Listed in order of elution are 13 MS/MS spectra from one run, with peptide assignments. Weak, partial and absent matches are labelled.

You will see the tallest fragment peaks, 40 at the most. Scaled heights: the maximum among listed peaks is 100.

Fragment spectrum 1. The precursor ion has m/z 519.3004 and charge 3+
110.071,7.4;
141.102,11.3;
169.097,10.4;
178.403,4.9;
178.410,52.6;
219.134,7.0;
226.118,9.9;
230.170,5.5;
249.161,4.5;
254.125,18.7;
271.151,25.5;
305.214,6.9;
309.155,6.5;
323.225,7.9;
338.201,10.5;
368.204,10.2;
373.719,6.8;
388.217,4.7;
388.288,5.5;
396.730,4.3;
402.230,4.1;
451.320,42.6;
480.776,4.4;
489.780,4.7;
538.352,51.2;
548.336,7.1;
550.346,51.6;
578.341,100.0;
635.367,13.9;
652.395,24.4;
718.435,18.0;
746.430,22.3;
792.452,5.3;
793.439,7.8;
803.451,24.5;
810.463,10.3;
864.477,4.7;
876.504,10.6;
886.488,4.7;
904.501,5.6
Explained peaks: y(1) +K(+304.21) 451.320; y(2) +S 538.352; y(3) +N 652.395; y(5) +GT 810.463; y(7)(2+) +PA 489.780; b(2) +NR 271.151; b(3) +P 368.204; b(5) +PL 578.341; b(6)(2+) +P 338.201; b(7) +A 746.430; b(7)(2+) 373.719; b(8) +G 803.451; b(8)(2+) 402.230; b(9) +T 904.501; y(3)-NH3 635.367; y(5)-H2O 792.452; y(5)-NH3 793.439; y(5)-H2O(2+) 396.730; y(6)-NH3 864.477; y(7)-H2O(2+) 480.776; b(2)-NH3 254.125; b(9)-H2O 886.488; a(5) 550.346; a(7) 718.435; a(9) 876.504; internal PA-CO 141.102; internal PA 169.097; internal PAG 226.118; intact tag 305.214
Suggested sequence: NRPPLPAGTNSK(+304.21)
Posterior probability: 0.99

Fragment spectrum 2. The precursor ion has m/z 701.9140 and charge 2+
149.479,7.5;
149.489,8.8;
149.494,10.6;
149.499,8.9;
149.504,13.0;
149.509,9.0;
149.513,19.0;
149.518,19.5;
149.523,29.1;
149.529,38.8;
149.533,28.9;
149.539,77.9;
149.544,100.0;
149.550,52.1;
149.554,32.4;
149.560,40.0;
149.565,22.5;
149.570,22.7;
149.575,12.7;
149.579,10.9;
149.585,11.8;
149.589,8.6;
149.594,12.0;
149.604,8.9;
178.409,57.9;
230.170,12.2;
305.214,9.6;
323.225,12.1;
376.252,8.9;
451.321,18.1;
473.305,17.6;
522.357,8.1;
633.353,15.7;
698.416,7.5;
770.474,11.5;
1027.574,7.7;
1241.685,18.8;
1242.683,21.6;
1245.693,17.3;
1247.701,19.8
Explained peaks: y(1) +K(+304.21) 451.321; y(2) +A 522.357; y(4) +FT 770.474; y(7) +AAD 1027.574; b(1) +(+304.21)-A 376.252; b(4) +AAD 633.353; intact tag 305.214
Suggested sequence: (+304.21)-AAADFTAK(+304.21)
Posterior probability: 0.70

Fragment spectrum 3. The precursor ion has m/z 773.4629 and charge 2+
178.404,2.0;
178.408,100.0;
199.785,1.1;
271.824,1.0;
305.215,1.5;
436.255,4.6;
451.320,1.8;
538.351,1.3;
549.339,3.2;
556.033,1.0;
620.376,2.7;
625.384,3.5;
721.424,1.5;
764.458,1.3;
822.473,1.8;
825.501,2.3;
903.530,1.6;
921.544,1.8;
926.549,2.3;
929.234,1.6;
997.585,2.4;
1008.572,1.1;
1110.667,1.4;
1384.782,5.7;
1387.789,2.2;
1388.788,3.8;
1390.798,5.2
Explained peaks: y(1) +K(+304.21) 451.320; y(2) +S 538.351; y(3) +S 625.384; y(5) +TV 825.501; y(6) +T 926.549; y(7) +A 997.585; y(8) +L 1110.667; b(1) +(+304.21)-M 436.255; b(2) +L 549.339; b(3) +A 620.376; b(4) +T 721.424; b(5) +T 822.473; b(6) +V 921.544; b(7) +S 1008.572; b(6)-H2O 903.530; precursor-H2O(2+) 764.458; intact tag 305.215
Suggested sequence: (+304.21)-MLATTVSSK(+304.21)
Posterior probability: 0.99

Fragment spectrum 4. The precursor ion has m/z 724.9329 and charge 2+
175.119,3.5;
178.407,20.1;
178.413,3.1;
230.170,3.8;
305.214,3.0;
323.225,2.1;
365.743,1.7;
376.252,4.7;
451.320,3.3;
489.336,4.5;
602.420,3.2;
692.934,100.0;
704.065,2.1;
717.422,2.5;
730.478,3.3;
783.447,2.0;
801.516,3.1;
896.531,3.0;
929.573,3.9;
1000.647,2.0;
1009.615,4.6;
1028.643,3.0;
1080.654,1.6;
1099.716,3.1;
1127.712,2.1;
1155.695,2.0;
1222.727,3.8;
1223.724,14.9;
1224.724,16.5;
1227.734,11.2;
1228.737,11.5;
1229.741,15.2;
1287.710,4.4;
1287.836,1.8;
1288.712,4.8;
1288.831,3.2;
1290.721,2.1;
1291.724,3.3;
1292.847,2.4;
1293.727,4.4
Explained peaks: y(1) +R 175.119; b(1) +(+304.21)-A 376.252; b(2) +L 489.336; b(3) +L 602.420; b(4) +Q 730.478; b(5) +A 801.516; b(6) +Q 929.573; b(7) +V 1028.643; b(8) +V 1127.712; y(7)-CH4SO 783.447; y(8)-CH4SO 896.531; y(9)-CH4SO 1009.615; a(7) 1000.647; a(8) 1099.716; precursor-CH4SO(2+) 692.934; intact tag 305.214
Suggested sequence: (+304.21)-ALLQAQVVM(+15.99)R
Posterior probability: 0.90

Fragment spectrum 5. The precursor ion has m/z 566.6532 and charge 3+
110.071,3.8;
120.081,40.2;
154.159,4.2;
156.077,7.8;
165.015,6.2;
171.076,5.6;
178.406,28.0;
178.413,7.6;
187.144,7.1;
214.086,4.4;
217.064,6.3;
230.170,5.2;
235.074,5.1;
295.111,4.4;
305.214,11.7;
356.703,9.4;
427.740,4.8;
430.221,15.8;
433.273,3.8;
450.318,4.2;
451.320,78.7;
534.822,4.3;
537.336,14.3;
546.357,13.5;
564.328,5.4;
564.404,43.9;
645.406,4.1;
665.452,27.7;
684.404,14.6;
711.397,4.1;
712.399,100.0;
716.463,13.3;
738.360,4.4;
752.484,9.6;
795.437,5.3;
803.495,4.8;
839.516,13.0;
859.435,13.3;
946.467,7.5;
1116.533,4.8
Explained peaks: y(1) +K(+304.21) 451.320; y(2) +L 564.404; y(3) +T 665.452; y(4) +S 752.484; y(5) +S 839.516; b(3) +(+304.21)-PYF 712.399; b(4) +M(+15.99) 859.435; b(5) +S 946.467; b(4)-CH4SO 795.437; b(7)-H2O 1116.533; a(2) 537.336; a(3) 684.404; internal M(+15.99)S-H2O 217.064; internal M(+15.99)S 235.074; internal FM(+15.99) 295.111; immonium F 120.081; intact tag 305.214
Suggested sequence: (+304.21)-PYFM(+15.99)SSTLK(+304.21)
Posterior probability: 0.99

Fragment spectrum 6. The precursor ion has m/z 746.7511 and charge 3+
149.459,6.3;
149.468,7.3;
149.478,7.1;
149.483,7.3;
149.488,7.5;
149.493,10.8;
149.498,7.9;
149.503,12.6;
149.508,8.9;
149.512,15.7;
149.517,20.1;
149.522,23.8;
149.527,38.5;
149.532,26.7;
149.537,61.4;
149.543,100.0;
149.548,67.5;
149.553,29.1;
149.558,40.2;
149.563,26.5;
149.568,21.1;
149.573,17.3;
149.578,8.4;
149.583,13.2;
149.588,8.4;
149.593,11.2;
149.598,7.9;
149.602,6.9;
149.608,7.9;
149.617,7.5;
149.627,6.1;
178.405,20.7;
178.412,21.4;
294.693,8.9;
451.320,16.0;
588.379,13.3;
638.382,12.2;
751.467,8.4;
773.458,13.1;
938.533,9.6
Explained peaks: y(1) +K(+304.21) 451.320; y(2) +H 588.379; y(2)(2+) 294.693; y(4) +GQ 773.458; b(3) +(+304.21)-YGI 638.382; b(4) +L 751.467
Suggested sequence: (+304.21)-YGILADATEQVGQHK(+304.21)
Posterior probability: 0.85

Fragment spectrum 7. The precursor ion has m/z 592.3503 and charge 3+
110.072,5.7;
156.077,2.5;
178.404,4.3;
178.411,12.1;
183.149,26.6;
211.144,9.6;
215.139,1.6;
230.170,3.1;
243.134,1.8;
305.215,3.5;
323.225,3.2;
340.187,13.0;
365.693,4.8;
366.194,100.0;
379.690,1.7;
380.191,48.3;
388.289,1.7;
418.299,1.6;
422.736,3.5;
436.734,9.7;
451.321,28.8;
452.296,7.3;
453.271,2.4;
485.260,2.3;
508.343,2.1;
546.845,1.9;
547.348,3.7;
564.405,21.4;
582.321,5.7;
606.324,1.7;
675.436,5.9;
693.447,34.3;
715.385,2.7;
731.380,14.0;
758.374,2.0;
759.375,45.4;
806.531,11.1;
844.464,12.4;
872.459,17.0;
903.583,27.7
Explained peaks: y(1) +K(+304.21) 451.321; y(2) +I 564.405; y(3) +E 693.447; y(4) +I 806.531; y(5) +P 903.583; y(5)(2+) 452.296; b(4) 759.375; b(4)(2+) 380.191; b(5) +L 872.459; b(5)(2+) 436.734; b(6)(2+) +P 485.260; b(8)(2+) +IE 606.324; y(3)-H2O 675.436; a(4) 731.380; a(5) 844.464; internal LP-CO 183.149; internal LP 211.144; internal IE-CO 215.139; internal IE 243.134; internal PIE 340.187; internal LPIE 453.271; immonium H 110.072; intact tag 305.215
Suggested sequence: (+304.21)-YD(-18.01)GHLPIEIK(+304.21)
Posterior probability: 0.85

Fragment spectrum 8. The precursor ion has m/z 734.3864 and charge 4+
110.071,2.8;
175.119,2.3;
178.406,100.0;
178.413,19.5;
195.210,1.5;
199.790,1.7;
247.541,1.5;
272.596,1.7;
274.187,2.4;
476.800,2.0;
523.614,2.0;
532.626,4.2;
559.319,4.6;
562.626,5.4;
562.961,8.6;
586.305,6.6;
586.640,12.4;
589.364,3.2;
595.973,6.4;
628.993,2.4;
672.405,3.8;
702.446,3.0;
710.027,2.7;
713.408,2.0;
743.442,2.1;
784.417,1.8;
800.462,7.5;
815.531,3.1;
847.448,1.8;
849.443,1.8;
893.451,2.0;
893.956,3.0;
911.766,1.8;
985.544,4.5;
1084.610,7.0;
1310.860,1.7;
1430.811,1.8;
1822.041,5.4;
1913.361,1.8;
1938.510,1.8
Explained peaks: y(1) +R 175.119; y(2) +V 274.187; y(5) +GVE 559.319; y(6) +L 672.405; y(7) +A 743.442; y(8) +G 800.462; y(10) +GQ 985.544; y(11) +V 1084.610; b(3) +(+304.21)-VGQ 589.364; b(4) +I 702.446; b(5) +L 815.531; b(6)(2+) +H 476.800; immonium H 110.071
Suggested sequence: (+304.21)-VGQILHPEEC(+57.02)M(+15.99)YAVGQGALGVEVR via the M+2 peak
Posterior probability: 0.85

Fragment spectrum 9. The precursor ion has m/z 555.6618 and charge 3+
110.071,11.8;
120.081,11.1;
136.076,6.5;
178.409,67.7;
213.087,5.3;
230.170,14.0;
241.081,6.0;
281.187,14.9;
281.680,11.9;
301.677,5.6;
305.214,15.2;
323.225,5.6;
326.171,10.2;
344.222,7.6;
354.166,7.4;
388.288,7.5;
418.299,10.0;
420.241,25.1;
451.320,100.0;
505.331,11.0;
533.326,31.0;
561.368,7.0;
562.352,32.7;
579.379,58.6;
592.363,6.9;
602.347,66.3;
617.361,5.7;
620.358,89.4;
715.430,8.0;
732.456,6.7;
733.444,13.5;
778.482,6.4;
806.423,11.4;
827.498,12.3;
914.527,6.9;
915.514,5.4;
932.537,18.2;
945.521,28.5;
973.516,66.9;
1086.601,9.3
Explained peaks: no ion series assigned
Suggested sequence: none found

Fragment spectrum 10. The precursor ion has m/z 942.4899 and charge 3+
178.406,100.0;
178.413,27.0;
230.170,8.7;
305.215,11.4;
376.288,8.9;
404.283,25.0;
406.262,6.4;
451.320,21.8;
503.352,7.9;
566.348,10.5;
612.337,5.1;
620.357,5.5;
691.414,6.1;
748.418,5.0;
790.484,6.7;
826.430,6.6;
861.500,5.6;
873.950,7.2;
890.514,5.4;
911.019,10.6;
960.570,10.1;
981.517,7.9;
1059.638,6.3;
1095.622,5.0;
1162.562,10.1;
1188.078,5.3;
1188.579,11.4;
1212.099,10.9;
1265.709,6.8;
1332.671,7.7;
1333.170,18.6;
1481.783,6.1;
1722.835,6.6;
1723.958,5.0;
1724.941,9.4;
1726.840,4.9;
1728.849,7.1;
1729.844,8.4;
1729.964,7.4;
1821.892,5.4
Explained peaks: y(1) +K(+304.21) 451.320; y(2) +D 566.348; y(6) 981.517; b(1) +(+304.21)-V 404.283; b(2) +V 503.352; y(3)-NH3 620.357; y(4)-H2O 748.418; b(7)-H2O 890.514; a(1) 376.288; intact tag 305.215
Suggested sequence: (+304.21)-VVYGGGAAEISC(+57.02)ALAVSQEADK(+304.21) and a sodium ion in place of a proton (+21.982 Da), position not fixed by the fragments
Posterior probability: 0.40

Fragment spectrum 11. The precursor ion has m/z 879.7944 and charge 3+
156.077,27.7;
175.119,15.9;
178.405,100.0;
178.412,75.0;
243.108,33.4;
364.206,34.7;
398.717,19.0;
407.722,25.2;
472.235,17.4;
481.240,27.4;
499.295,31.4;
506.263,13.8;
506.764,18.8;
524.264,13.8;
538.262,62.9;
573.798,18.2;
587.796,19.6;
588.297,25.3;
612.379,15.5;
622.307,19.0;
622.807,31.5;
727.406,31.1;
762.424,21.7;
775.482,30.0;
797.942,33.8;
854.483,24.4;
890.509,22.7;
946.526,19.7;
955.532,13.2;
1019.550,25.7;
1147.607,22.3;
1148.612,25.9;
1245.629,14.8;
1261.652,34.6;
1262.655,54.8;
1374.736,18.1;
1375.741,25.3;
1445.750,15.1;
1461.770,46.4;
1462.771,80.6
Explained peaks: y(1) +R 175.119; y(6) 775.482; y(7) +D 890.509; y(8) +E 1019.550; y(9) +Q 1147.607; y(10) +N 1261.652; y(11) +L 1374.736; y(12) +S 1461.770; b(2) +(+304.21)-GH 499.295; b(3) +L 612.379; b(4) +D 727.406; b(4)(2+) 364.206; b(5)(2+) +S 407.722; b(6)(2+) +M(+15.99) 481.240; b(7)(2+) +N 538.262; b(8)(2+) +V 587.796; b(5)-H2O(2+) 398.717; b(6)-H2O(2+) 472.235; b(9)-H2O(2+) 622.307; internal NQ 243.108; b(8)(2+) M+1 588.297; b(9)-H2O(2+) M+1 622.807; y(9) M+1 1148.612; y(10) M+1 1262.655; y(11) M+1 1375.741; y(12) M+1 1462.771
Suggested sequence: (+304.21)-GHLDSM(+15.99)NVSLNQEDLNLLFR via the M+2 peak
Posterior probability: 0.90

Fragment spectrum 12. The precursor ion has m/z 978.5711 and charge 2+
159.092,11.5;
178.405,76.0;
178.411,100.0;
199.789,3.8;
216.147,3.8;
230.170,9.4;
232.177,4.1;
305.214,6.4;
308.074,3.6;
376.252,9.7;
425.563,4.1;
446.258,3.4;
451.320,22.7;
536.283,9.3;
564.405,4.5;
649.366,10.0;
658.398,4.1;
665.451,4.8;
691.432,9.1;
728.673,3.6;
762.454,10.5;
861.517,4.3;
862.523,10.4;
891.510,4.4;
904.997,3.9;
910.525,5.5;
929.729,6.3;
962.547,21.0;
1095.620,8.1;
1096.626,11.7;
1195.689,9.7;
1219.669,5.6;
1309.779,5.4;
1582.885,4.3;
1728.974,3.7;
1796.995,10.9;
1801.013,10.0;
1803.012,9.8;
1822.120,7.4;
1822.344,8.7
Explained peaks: y(1) +K(+304.21) 451.320; y(2) +I 564.405; y(3) +T 665.451; y(7) 1095.620; b(1) +(+304.21)-A 376.252; b(2) +C(+57.02) 536.283; b(3) +L 649.366; b(4) +I 762.454; b(5) +V 861.517; y(5)-H2O 891.510; intact tag 305.214
Suggested sequence: (+304.21)-AC(+57.02)LIVSVDETIK(+304.21)
Posterior probability: 0.99

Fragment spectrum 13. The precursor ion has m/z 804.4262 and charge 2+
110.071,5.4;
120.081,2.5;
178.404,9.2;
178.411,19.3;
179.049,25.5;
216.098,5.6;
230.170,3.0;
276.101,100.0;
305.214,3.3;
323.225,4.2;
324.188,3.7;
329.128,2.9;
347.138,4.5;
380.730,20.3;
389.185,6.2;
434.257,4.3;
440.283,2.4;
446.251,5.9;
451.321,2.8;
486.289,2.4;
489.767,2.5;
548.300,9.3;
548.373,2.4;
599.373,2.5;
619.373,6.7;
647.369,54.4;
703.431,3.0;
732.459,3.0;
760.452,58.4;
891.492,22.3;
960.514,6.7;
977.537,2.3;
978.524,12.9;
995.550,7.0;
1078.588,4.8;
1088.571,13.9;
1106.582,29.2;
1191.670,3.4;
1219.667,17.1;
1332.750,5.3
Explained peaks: y(1) +C(+57.02) 179.049; y(2) +P 276.101; y(3) +L 389.185; b(1) +(+304.21)-E 434.257; b(2) +N 548.300; b(3) +V 647.369; b(4) +I 760.452; b(5) +M 891.492; b(6) +S 978.524; b(7) +Q 1106.582; b(8) +I 1219.667; b(9) +L 1332.750; b(6)-H2O 960.514; b(7)-H2O 1088.571; a(3) 619.373; a(4) 732.459; a(7) 1078.588; a(8) 1191.670; internal SQ 216.098; internal MSQ-H2O 329.128; internal MSQ 347.138; intact tag 305.214
Suggested sequence: (+304.21)-ENVIMSQILPC(+57.02)
Posterior probability: 0.99

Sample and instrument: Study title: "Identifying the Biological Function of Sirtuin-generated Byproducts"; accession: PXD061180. The specimen is from Homo sapiens. Recorded for this sample: strain: HCT116; material: cell lysate; extract: soluble fraction after 48-58 °C heat gradient; multiplexed treatments: water control, O-acetyl-ADP-ribose, ADP-ribose, nicotinamide, NAD, AMP (1 mM each). Digested with trypsin. Note that the data were acquired on Orbitrap Fusion Lumos with HCD fragmentation.